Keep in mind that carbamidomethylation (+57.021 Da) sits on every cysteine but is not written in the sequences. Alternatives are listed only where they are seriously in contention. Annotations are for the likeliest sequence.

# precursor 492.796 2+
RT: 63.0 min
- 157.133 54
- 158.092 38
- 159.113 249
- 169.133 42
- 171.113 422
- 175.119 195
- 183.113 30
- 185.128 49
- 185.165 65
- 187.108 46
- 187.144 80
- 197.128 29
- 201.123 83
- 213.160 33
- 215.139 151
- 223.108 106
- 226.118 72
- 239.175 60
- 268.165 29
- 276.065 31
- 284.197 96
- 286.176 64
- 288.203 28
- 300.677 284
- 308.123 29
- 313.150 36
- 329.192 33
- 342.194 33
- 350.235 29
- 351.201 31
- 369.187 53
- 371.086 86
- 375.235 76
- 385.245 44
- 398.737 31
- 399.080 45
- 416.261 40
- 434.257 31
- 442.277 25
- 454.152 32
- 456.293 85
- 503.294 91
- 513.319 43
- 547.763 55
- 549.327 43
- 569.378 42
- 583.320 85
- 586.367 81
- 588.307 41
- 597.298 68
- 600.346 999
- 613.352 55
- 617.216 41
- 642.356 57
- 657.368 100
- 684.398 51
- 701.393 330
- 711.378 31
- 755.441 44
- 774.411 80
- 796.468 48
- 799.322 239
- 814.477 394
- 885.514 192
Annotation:
  175.12 y1
  288.20 y2
  375.24 y3
  503.29 y4
  600.35 y5
  300.68 y5++
  701.39 y6
  351.20 y6++
  814.48 y7
  885.51 y8
  171.11 b2
  284.20 b3
  385.25 b4
  158.09 y1-NH3
  583.32 y5-NH3
  342.19 y6-H2O++
  796.47 y7-H2O
  398.74 y7-H2O++
  434.26 y8-H2O++
  157.13 int. AL-CO
  183.11 int. SL-H2O
  185.13 int. AL
  187.14 int. LT-CO
  197.13 int. LT-H2O
  201.12 int. SL
  215.14 int. LT
  226.12 int. PQ
  268.17 int. ALT-H2O
  286.18 int. ALT
  313.15 int. PQS
Proposed peptide: VALTPQSLR
Chance of being right: 99%
Could also be: none in contention
Mods: none
Chemical formula: C43H77N13O13
Calculated monoisotopic mass: 983.5764 Da
Share of listed intensity explained: 66%
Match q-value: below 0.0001
From protein: Histidinol dehydrogenase (hisD, Q5LL27)
Location: 59-67
Neutral mass: 983.577 Da
Residues whose order the peaks leave open: none

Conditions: Species in the dataset: Alteromonas macleodii and Ruegeria pomeroyi DSS-3. The sample: strain: DSS-3; material: cells; medium: glucose + acetate. Cleavage enzyme: trypsin. The measurements were made on Orbitrap Fusion.